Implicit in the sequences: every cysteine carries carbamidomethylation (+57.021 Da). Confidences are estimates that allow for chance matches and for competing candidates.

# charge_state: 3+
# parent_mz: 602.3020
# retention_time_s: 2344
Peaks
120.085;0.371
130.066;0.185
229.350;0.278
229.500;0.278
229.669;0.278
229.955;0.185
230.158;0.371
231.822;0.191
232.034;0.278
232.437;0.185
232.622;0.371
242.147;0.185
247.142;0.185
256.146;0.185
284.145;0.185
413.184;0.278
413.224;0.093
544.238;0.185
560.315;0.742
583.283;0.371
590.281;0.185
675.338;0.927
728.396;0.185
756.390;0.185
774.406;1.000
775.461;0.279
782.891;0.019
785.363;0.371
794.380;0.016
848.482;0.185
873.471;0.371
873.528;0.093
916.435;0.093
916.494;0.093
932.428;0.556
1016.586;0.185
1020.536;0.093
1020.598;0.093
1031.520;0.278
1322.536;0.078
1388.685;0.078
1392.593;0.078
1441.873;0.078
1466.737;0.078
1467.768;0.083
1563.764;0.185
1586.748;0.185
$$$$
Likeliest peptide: LQPWEMFVVDLNGEK, 0.90
Modified residues: none | Precursor error: -1.3 ppm | Explained intensity: 40% | Bond coverage: 5 of 14 | Observed mass: 1803.884 Da | Order not fixed by the main ion series: L1-Q2, P3-M6, D10-K15
Explained peaks: y6 675.34, y7 774.41, y8 873.47, y9 1020.54, y13 1563.76, b2 242.15, b6 785.36, b7 932.43, b8 1031.52, y2-17^2 130.07, y7-18 756.39, int. PWE 413.18

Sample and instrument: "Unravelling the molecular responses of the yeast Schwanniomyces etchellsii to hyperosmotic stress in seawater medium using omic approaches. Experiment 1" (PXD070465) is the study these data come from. Sample conditions: organism: Schwanniomyces etchellsii; strain: CECT 11406; material: yeast cells. Proteins were proteolysed with trypsin. Acquisition instrument: TripleTOF 6600+.